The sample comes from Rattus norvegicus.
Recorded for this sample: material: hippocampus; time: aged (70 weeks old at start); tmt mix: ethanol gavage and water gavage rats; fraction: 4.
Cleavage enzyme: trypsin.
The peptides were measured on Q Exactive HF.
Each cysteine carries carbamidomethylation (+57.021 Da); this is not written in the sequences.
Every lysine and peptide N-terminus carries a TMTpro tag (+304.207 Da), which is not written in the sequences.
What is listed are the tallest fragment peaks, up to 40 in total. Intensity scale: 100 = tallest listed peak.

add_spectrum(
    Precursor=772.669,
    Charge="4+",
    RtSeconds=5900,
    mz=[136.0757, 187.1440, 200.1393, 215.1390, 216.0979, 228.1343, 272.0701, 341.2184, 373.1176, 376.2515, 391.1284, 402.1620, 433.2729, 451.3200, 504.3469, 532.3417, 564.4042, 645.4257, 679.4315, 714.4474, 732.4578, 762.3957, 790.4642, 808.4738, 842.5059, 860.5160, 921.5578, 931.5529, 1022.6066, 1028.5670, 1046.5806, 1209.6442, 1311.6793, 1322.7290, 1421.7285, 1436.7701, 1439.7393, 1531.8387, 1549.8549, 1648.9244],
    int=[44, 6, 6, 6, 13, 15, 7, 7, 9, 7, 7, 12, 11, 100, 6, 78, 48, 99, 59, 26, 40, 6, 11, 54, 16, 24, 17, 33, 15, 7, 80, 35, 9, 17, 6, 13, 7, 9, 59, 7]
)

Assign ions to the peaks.
451.3200: y1 +K, 564.4042: y2 +L, 679.4315: y3 +D, 808.4738: y4 +E, 921.5578: y5 +L, 1022.6066: y6 +T, 1311.6793: y8 +CE, 1439.7393: y9 +Q, 376.2515: b1 +A, 433.2729: b2 +G, 532.3417: b3 +V, 645.4257: b4 +L, 732.4578: b5 +S, 860.5160: b6 +Q, 931.5529: b7 +A, 1046.5806: b8 +D, 1209.6442: b9 +Y, 1322.7290: b10 +L, 1436.7701: b11 +N, 1549.8549: b12 +L, 1648.9244: b13 +V, 790.4642: y4-H2O, 1421.7285: y9-H2O, 714.4474: b5-H2O, 842.5059: b6-H2O, 1028.5670: b8-H2O, 1531.8387: b12-H2O, 504.3469: a3, 187.1440: int. TL-CO, 200.1393: int. LN-CO, 215.1390: int. TL, 216.0979: int. SQ, 228.1343: int. LN, 341.2184: int. LNL, 373.1176: int. CET-H2O, 391.1284: int. CET, 402.1620: int. SQAD, 136.0757: immonium Y

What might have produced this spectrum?
AGVLSQADYLNLVQCETLEDLK, near certain, 99%